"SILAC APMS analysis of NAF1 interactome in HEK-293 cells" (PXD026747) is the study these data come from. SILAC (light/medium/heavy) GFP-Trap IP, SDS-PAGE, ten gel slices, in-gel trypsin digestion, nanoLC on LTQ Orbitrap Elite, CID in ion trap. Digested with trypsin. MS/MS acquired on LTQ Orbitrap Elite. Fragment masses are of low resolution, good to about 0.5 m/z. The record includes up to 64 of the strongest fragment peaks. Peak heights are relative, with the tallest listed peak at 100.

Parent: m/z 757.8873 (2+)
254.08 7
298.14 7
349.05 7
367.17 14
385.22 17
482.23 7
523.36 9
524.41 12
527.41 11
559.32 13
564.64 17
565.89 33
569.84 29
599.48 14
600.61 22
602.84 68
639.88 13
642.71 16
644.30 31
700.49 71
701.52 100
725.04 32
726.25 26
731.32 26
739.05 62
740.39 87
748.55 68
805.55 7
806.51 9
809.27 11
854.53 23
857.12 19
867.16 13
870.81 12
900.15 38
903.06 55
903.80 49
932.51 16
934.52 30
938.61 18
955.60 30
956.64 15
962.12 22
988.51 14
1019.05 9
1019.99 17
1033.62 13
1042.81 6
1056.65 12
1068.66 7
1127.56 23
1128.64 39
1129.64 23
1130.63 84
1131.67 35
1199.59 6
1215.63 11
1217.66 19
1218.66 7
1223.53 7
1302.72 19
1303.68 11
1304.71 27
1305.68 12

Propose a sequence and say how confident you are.
LPSSPVYEDAASFK(+4) (prob. 99%)

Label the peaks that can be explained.
367.17 = b4-H2O, 385.22 = y3 or b4, 482.23 = b5, 527.41 = y5, 565.89 = y10 2+, 701.52 = y13 2+, 748.55 = prec-H2O 2+, 934.52 = y8, 988.51 = b9, 1033.62 = y9, 1130.63 = y10, 1131.67 = y10 M+1, 1217.66 = y11 or b12, 1304.71 = y12, 1305.68 = y12 M+1

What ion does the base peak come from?
What appears at m/z 701.52 is y13 2+, namely the last 13 residues (PSSPVYEDAASFK), charge 2+.